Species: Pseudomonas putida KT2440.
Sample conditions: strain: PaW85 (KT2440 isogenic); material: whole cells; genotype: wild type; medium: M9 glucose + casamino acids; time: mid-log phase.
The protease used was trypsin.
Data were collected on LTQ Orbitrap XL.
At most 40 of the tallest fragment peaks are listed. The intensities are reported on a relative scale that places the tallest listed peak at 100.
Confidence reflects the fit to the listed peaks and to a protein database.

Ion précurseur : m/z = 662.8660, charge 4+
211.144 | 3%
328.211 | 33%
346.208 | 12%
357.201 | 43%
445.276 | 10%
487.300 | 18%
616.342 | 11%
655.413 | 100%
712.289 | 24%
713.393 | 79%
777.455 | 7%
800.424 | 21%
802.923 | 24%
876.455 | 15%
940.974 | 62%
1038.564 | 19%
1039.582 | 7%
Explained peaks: 346.208 [y3 +AQK], 445.276 [y4 +V], 655.413 [y6 +PL], 328.211 [y6^2+], 712.289 [b7], 802.923 [b16^2+], 876.455 [b17^2+ +F], 940.974 [b18^2+ +E], 211.144 [IP internal]
Assignment: HGVSESDITIIRAPGAFEIPLVAQK, probable
Modified residues: none | Chemical formula: C119H194N32O36 | Monoisotopic mass: 2647.4334 Da | Error: +0.6 ppm | Cleavages seen: 7 of 24 | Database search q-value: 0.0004 | Protein: 6,7-dimethyl-8-ribityllumazine synthase (ribH, Q88QH6)
Likely interfering peptide: IGAIHSVVFGGFSPEALAGR, charge 3, m/z 662.36; its peaks: 487.300 [y5], 616.342 [y6], 713.393 [y7], 777.455 [b8], 800.424 [y8], 1038.564 [b11]